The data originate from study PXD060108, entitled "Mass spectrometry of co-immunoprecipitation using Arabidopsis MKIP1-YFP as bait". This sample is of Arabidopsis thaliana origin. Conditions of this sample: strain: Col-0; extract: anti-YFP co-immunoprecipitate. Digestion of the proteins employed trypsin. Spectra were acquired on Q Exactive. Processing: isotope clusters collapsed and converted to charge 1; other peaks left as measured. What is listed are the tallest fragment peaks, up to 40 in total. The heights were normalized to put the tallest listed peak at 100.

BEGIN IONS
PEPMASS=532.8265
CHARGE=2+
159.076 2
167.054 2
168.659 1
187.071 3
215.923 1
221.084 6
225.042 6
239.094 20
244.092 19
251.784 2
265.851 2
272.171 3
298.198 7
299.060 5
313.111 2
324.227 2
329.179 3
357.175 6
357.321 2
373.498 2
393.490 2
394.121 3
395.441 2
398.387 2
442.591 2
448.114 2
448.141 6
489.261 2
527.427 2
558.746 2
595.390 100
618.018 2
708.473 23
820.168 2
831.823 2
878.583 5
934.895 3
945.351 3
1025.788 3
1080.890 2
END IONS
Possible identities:
- DAGLLPLLPR 99%
Elemental formula: C49H85N13O13; Calculated mass: 1063.6390 Da; Bonds covered: 5 of 9; Measured neutral mass: 1063.638 Da
Peaks accounted for: 159.076 is a2, 187.071 is b2, 244.092 is b3, 272.171 is y2, 298.198 is y5²⁺, 324.227 is int. LLP, 329.179 is a4, 357.175 is b4, 595.390 is y5, 708.473 is y6, 878.583 is y8